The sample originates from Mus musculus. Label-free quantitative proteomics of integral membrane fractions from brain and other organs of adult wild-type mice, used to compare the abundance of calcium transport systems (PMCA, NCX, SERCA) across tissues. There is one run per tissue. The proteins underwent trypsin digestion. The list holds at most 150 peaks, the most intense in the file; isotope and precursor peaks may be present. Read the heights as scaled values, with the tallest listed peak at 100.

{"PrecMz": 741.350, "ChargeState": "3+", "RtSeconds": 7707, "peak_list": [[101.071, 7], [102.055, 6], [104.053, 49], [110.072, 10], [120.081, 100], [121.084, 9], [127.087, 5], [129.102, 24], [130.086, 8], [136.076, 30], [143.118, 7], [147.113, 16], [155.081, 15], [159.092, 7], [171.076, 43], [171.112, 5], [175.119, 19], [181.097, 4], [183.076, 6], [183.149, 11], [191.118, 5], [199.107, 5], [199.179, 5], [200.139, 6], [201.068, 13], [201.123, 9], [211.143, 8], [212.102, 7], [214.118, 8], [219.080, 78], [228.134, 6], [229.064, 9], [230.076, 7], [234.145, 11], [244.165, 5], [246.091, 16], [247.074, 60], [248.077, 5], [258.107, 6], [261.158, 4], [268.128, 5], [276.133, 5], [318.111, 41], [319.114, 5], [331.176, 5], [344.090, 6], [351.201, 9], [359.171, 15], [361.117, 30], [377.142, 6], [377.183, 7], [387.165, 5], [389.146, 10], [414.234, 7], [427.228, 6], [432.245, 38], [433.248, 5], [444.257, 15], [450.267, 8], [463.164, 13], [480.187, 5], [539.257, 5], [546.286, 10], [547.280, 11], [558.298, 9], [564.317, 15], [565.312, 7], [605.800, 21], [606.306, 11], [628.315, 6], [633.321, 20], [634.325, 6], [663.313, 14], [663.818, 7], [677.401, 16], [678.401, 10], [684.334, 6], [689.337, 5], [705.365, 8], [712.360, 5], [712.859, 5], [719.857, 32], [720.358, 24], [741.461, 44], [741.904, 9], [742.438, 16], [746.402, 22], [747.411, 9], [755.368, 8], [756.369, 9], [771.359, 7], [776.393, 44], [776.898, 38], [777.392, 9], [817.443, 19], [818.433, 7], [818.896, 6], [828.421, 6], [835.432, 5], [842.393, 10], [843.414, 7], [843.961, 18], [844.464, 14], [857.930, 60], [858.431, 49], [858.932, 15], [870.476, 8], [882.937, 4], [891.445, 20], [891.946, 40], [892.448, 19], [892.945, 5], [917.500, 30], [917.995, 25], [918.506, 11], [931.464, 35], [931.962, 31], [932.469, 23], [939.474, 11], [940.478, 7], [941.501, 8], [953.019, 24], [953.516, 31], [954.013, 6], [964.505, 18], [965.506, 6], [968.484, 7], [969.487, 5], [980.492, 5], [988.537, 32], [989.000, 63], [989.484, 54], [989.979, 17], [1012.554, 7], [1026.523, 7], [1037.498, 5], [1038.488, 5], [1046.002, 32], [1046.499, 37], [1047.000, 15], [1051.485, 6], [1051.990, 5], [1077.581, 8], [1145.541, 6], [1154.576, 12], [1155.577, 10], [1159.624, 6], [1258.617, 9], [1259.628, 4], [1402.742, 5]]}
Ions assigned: 104.053 = immonium M | 120.081 = immonium F | 121.084 = immonium F 13C | 136.076 = immonium Y | 175.119 = y1 | 214.118 = y4-NH3++ | 229.064 = b2-NH3 | 246.091 = b2 | 344.090 = b3-NH3 | 359.171 = int(FNP) | 361.117 = b3 | 377.142 = int(NDF) | 427.228 = y4-NH3 | 444.257 = y4 | 558.298 = y5 | 605.800 = y10++ | 606.306 = y10++ 13C | 663.313 = y11++ | 663.818 = y11++ 13C | 705.365 = y6 | 719.857 = y12++ | 720.358 = y12++ 13C | 776.393 = y13++ | 776.898 = y13++ 13C | 777.392 = y13++ 13C2 | 857.930 = y14++ | 858.431 = y14++ 13C | 858.932 = y14++ 13C2 | 931.464 = y15++ | 931.962 = y15++ 13C | 932.469 = y15++ 13C2 | 939.474 = y8 | 940.478 = y8 13C | 1037.498 = y17-NH3++ | 1046.002 = y17++ | 1046.499 = y17++ 13C | 1047.000 = y17++ 13C2
Putative peptide: MNDFYILDRDSFFNPATR
Estimated confidence: near certain, 99%
Formula: C100H144N26O30S
Monoisotopic mass: 2221.0262 Da
Share of listed intensity explained: 37%
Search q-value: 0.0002
Precursor neutral mass: 2221.028 Da
Probably co-isolated: DMAAFNERPIIFALSNPTSK (3+), giving 147.113 = y1 | 234.145 = y2 | 247.074 = b2 | 318.111 = b3 | 389.146 = b4 | 432.245 = y4 | 546.286 = y5 | 633.321 = y6 | 746.402 = y7 | 817.443 = y8 | 964.505 = y9 | 1145.541 = b10 | 1258.617 = b11